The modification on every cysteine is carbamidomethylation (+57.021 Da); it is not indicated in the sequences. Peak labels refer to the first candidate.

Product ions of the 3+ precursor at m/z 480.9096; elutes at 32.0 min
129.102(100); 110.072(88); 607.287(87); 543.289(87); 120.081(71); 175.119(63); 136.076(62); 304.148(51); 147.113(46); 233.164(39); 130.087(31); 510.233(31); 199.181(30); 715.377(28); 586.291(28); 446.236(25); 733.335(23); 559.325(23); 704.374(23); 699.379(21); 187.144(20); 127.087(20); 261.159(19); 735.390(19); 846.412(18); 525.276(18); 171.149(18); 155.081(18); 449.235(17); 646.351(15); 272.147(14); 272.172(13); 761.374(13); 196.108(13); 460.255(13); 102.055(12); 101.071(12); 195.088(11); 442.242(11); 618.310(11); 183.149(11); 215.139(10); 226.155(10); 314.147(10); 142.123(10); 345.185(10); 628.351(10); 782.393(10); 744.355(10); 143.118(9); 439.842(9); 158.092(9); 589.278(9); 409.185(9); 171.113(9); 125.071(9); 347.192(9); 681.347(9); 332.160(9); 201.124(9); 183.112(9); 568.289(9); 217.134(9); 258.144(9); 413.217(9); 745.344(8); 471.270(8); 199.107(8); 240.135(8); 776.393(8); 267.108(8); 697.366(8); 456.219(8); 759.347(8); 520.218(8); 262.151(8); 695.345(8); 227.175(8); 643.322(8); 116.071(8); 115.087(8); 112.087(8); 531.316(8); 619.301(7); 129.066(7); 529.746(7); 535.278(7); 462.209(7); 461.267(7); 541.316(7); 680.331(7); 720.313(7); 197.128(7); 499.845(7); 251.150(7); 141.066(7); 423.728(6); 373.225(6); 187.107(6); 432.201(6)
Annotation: y5 (607.287), y5-64 (543.289), imm(F) (120.081), y1 (175.119), y5(2+) (304.148), y4 (510.233), b7-18 (715.377), y4-64 (446.236), b5 (559.325), b6 (646.351), y5-64(2+) (272.147), b4 (460.255), b4-18 (442.242), b2 (226.155), b6-18 (628.351), y1-17 (158.092), y5-18 (589.278), y3 (409.185), int PFS (332.160), y2 (262.151), imm(R-17) (112.087), b5-18 (541.316), b3 (373.225)
First choice: KPFSVSSTPTM[Oxidation]SR - very strong
Formula: C61H101N17O21S; Error: -0.6 ppm; Matched intensity: 34%; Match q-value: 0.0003; Protein: TATA element modulatory factor (TMF1, P82094); Protein positions: 922-934; Measured neutral mass: 1439.707 Da; Order not shown by the fragments: K1-P2, S7-T8

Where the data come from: Material from Homo sapiens was analysed. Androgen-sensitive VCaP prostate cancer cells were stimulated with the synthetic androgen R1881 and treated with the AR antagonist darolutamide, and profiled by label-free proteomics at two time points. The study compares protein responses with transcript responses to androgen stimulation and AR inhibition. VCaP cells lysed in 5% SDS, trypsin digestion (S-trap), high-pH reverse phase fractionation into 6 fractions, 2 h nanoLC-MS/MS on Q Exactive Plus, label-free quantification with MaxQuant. Proteolysis was carried out with trypsin. Data were collected with HCD fragmentation on Q Exactive Plus.